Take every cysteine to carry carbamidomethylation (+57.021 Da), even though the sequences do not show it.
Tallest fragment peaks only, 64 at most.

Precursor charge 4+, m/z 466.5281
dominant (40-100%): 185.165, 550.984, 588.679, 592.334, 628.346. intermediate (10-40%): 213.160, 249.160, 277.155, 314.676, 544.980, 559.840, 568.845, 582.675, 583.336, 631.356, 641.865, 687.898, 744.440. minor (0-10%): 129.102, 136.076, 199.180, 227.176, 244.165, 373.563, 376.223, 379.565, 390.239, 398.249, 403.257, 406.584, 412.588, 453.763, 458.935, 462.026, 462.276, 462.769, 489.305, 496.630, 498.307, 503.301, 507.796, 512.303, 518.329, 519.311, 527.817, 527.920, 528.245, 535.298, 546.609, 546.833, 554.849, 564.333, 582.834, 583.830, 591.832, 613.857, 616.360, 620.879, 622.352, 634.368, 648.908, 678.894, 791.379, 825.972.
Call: VLYLLPKAHTVPTWPK
Certainty: 99%
Monoisotopic mass: 1862.0818 Da
Share of listed intensity explained: 71%
Backbone bonds with an ion: 9 of 15
Neutral mass: 1862.083 Da
Interpreted peaks: 244.17: y2 +PK, 628.35: y5 +PTW, 314.68: y5^2, 582.83: y10^2, 631.36: y11^2 +P, 687.90: y12^2 +L, 458.94: y12^3, 744.44: y13^2 +L, 496.63: y13^3, 825.97: y14^2 +Y, 550.98: y14^3, 588.68: y15^3 +L, 213.16: b2 +VL, 376.22: b3 +Y, 489.31: b4 +L, 568.85: b10^2, 379.57: b10^3, 412.59: b11^3 +V, 129.10: y1-H2O, 622.35: y11-H2O^2, 678.89: y12-H2O^2, 559.84: b10-H2O^2, 185.17: a2, 462.03: precursor-H2O^4, 462.28: precursor-NH3^4, 199.18: internal-LL-CO, 227.18: internal-LL, 249.16: internal-LY-CO, 277.16: internal-LY, 390.24: internal-LYL, 535.30: internal-PKAHT, 634.37: internal-PKAHTV, 136.08: immonium Y

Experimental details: Sample conditions: run type: standard. Frag. method: HCD. Material: synthetic peptides.